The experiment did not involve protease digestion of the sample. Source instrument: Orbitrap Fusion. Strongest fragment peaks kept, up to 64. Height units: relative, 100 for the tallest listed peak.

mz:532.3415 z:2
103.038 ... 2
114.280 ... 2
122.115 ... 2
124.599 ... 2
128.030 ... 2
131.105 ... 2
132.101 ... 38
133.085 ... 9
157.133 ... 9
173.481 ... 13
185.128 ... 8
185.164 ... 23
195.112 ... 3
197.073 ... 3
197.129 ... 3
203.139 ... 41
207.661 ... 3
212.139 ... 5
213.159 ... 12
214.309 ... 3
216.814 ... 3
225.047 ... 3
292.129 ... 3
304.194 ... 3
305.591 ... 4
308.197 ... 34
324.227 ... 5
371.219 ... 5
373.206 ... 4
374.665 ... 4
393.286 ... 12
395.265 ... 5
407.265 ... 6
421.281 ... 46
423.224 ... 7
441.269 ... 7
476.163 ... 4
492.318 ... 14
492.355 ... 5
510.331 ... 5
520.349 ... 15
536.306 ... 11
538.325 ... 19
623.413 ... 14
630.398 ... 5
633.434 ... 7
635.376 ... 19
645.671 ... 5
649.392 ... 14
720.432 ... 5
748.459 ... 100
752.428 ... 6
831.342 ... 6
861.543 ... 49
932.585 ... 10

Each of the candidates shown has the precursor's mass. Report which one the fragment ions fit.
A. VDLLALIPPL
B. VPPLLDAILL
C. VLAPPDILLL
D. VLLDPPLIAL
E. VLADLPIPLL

Result: D, VLLDPPLIAL. Matched b and y ions by option: 4 for A, 6 for B, 3 for C, 10 for D and 3 for E.

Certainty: confident, 99%
Assigned peaks:
y1: 132.10
y2-H2O: 185.13
a2: 185.16
internal PP: 195.11
y2: 203.14
b2: 213.16
internal PPL: 308.20
internal PLI: 324.23
internal PLIA: 395.27
internal PPLI: 421.28
internal LDPP: 423.22
b4: 441.27
internal PPLIA: 492.32
a5: 510.33
b5: 538.33
y6: 623.41
b6: 635.38
y7-H2O: 720.43
b7: 748.46
b8: 861.54
b9: 932.59